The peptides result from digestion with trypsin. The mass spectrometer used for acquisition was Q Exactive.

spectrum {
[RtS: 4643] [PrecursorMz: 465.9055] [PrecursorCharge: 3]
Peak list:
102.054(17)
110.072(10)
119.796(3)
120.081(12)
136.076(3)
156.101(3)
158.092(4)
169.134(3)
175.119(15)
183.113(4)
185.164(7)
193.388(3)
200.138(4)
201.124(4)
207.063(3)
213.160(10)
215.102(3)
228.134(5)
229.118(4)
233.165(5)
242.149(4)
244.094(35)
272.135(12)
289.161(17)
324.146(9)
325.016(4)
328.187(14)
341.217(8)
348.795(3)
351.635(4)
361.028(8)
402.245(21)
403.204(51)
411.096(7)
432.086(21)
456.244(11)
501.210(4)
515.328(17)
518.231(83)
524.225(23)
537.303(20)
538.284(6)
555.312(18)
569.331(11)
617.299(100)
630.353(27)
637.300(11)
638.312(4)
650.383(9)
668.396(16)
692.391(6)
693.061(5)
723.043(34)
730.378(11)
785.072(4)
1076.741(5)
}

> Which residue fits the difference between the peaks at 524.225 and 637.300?
Observed 113.075, residue mass 113.084, matched to leucine or isoleucine (L/I).

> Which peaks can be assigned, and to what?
{"y1": 175.119, "y2": 289.161, "y3": 402.245, "y4": 515.328, "y5": 630.353, "b2": 324.146, "b4": 524.225, "b5": 637.300, "y1-NH3": 158.092, "y2-NH3": 272.135, "int(DLLN)": 456.244, "imm E": 102.054, "imm H": 110.072}

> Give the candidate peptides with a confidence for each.
HWAEIEDLLNR
Estimated confidence: 99%
Probably co-isolated: QVLVDLLVDNNR (3+), giving b2 228.134, b3 341.217, y3 403.204, y4 518.231, b5 555.312, y5 617.299, b6 668.396, y6 730.378